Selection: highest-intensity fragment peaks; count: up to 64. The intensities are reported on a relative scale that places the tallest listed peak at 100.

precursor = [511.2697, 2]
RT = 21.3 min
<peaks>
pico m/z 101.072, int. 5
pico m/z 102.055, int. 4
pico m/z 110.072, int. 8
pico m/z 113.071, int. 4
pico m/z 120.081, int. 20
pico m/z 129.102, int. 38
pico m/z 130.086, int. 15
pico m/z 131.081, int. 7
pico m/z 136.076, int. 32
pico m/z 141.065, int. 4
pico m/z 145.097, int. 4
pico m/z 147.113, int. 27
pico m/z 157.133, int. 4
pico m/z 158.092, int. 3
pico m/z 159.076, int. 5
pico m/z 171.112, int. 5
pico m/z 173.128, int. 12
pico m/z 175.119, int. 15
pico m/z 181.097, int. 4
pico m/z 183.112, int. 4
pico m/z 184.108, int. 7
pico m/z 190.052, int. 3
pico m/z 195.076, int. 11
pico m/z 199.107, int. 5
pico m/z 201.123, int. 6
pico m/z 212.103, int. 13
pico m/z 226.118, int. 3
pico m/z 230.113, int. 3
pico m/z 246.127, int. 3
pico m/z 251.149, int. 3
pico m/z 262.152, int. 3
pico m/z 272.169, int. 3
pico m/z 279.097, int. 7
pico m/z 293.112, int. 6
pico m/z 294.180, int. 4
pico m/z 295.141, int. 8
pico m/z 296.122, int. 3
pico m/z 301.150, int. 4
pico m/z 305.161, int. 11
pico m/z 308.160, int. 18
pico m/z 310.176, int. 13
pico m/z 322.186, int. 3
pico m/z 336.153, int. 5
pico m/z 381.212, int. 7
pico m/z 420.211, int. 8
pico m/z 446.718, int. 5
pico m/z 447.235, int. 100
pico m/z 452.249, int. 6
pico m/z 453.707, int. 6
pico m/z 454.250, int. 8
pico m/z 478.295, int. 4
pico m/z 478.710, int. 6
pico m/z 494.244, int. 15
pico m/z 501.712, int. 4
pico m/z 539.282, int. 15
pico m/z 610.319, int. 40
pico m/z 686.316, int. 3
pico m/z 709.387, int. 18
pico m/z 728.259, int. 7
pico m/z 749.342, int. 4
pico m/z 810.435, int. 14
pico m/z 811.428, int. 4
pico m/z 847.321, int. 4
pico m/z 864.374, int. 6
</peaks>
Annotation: 147.113 y1 +K | 310.176 y2 +Y | 381.212 y3 +A | 452.249 y4 +A | 539.282 y5 +S | 610.319 y6 +A | 709.387 y7 +V | 810.435 y8 +T | 454.250 y9++ +P | 212.103 b2 +NP | 129.102 y1-H2O | 130.086 y1-NH3 | 195.076 b2-NH3 | 295.141 b3-H2O | 296.122 b3-NH3 | 184.108 a2 | 230.113 int ASA | 301.150 int ASAA | 136.076 imm. Y
Putative IDs:
- NPTVASAAYK (99%)
Mods: none
Monoisotopic mass: 1020.5240 Da
Mass error: +0.8 ppm
Cleavages seen: 9 of 9
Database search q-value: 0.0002
From protein: Focadhesin (Focad, A2AKG8)
Observed mass: 1020.525 Da

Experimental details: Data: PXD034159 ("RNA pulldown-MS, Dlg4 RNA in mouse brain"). The sample comes from Mus musculus. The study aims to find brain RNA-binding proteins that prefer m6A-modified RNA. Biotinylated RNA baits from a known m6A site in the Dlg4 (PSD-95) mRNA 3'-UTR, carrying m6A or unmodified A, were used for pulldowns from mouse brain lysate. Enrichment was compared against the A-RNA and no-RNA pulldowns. The sample: material: brain lysate; extract: RNA pulldown eluate (biotin elution). Cleaved with trypsin. Run on Q Exactive HF.